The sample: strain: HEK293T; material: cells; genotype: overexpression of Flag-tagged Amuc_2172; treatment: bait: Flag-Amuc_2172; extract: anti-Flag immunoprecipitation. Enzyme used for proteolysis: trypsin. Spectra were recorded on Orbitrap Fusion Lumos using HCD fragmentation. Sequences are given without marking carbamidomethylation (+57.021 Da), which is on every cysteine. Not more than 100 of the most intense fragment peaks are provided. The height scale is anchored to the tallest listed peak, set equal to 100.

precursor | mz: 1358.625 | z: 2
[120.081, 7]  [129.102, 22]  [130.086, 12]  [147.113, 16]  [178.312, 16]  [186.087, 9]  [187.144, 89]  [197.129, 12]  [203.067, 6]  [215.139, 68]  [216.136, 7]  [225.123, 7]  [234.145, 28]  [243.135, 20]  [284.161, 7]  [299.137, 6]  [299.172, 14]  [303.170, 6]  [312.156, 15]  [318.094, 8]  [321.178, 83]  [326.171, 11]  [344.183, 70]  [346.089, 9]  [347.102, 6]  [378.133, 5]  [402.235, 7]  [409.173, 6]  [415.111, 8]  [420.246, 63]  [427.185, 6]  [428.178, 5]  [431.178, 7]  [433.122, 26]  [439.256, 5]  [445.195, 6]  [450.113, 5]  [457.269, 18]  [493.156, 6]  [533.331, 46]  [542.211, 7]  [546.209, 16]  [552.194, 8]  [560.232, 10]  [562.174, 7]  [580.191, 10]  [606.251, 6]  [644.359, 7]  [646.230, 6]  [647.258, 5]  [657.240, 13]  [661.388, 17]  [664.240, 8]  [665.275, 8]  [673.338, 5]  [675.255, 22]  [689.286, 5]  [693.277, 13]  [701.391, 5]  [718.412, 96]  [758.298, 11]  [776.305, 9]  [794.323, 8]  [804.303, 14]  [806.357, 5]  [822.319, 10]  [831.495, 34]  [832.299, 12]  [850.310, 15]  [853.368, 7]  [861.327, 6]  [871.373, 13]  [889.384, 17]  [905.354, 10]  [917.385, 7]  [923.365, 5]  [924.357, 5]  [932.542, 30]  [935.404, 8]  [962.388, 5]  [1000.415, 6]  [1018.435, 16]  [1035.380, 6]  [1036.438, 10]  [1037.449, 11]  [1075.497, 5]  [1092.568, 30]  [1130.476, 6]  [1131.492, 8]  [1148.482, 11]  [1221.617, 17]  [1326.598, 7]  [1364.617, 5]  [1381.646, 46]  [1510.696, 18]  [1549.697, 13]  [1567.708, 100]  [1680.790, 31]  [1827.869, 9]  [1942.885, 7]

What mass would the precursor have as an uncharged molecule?
The neutral mass is 2715.235 Da, from (m/z − 1.00728) × 2.

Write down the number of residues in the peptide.
Length: 24 residues.

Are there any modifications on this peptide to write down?
The answer is no.

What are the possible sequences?
TIELSDDDFLGECECTLGQIVSSK [firm]

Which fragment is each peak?
147.11 -> y1 +K | 234.15 -> y2 +S | 321.18 -> y3 +S | 420.25 -> y4 +V | 533.33 -> y5 +I | 661.39 -> y6 +Q | 718.41 -> y7 +G | 831.50 -> y8 +L | 932.54 -> y9 +T | 1092.57 -> y10 +C | 1221.62 -> y11 +E | 1381.65 -> y12 +C | 1510.70 -> y13 +E | 1567.71 -> y14 +G | 1680.79 -> y15 +L | 1827.87 -> y16 +F | 1942.89 -> y17 +D | 1130.48 -> y20++ +SDD | 215.14 -> b2 +TI | 344.18 -> b3 +E | 457.27 -> b4 +L | 889.38 -> b8 | 1036.44 -> b9 +F | 129.10 -> y1-H2O | 130.09 -> y1-NH3 | 216.14 -> y2-H2O | 303.17 -> y3-H2O | 402.24 -> y4-H2O | 644.36 -> y6-NH3 | 701.39 -> y7-NH3 | 1364.62 -> y12-NH3 | 1549.70 -> y14-H2O | 197.13 -> b2-H2O | 326.17 -> b3-H2O | 439.26 -> b4-H2O | 871.37 -> b8-H2O | 1018.44 -> b9-H2O | 187.14 -> a2 | 186.09 -> int. GQ | 203.07 -> int. SD | 225.12 -> int. IE-H2O | 243.14 -> int. IE | 299.17 -> int. LGQ | 318.09 -> int. SDD | 346.09 -> int. DDD | 347.10 -> int. GEC | 378.13 -> int. DDF | 431.18 -> int. LSDD | 433.12 -> int. SDDD | 445.20 -> int. ELSD | 450.11 -> int. CEC | 493.16 -> int. DDDF | 120.08 -> Imm-F | 1037.45 -> b9 iso1

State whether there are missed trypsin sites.
None were missed.

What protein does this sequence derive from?
Copine-3 (CPNE3, O75131), residues 86 to 109.

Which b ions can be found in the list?
b2, b3, b4, b8 and b9.

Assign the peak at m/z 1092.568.
The identity of the m/z 1092.568 peak is y10: the last 10 residues (CTLGQIVSSK), charge 1+.